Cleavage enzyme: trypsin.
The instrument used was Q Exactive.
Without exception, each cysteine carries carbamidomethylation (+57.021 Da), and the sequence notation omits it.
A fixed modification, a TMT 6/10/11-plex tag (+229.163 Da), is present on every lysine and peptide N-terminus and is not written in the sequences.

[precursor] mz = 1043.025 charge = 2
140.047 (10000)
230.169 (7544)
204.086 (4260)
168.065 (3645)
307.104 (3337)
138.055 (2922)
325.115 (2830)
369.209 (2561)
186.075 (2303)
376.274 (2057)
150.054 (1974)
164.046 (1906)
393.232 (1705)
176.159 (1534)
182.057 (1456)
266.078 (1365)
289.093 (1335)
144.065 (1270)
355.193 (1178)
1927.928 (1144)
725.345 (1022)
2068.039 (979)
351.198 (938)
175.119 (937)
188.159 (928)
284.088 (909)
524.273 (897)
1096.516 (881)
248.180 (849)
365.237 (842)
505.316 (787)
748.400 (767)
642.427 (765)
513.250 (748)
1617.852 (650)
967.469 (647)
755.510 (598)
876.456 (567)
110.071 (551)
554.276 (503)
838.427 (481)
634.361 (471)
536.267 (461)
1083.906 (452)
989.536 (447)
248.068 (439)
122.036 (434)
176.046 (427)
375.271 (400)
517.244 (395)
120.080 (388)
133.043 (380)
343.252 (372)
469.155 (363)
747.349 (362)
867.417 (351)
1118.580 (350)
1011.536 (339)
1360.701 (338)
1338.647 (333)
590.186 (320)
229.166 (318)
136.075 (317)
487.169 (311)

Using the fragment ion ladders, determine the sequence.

For precursor m/z 1043.025 and charge 2+: neutral mass 2084.035 Da.

We read the y series from the C-terminus, starting from water plus a proton (19.018):
y1 376.274: +357.256 = K(+229.16)
y2 505.316: +129.042 = E
y3 634.361: +129.045 = E
y4 748.400: +114.039 = N
y5 876.456: +128.056 = Q
y6 989.536: +113.080 = L/I
y7 1118.580: +129.044 = E
y9 1360.701: +242.121 = a gap, perhaps E + L/I, or N + Q
Step from the last y ion to MH+: 724.34 = an unassigned stretch

b ions in order from the N-terminus, measured from a proton (1.007):
b1 393.232: +392.225 = Y with the terminal +229.16
b2 524.273: +131.041 = M
b4 725.345: +201.072 = a gap, perhaps N + S
b5 838.427: +113.082 = L/I
b6 967.469: +129.042 = E
b7 1096.516: +129.047 = E

Putting the steps together: YM[201.072 Da]LEELQNEEK. This is not a full sequence. Each L may be isoleucine.

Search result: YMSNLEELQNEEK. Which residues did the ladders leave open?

201.072 Da is SN, whose residues add up to 201.075.
Total: 2084.050 Da calculated, 2084.035 Da from the precursor.

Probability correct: 90%
Interpreted peaks: 136.075 is imm(Y), 230.169 is intact tag, 365.237 is a1, 376.274 is y1, 393.232 is b1, 505.316 is y2, 524.273 is b2, 634.361 is y3, 725.345 is b4, 748.400 is y4, 838.427 is b5, 876.456 is y5, 967.469 is b6, 989.536 is y6, 1096.516 is b7, 1118.580 is y7, 1360.701 is y9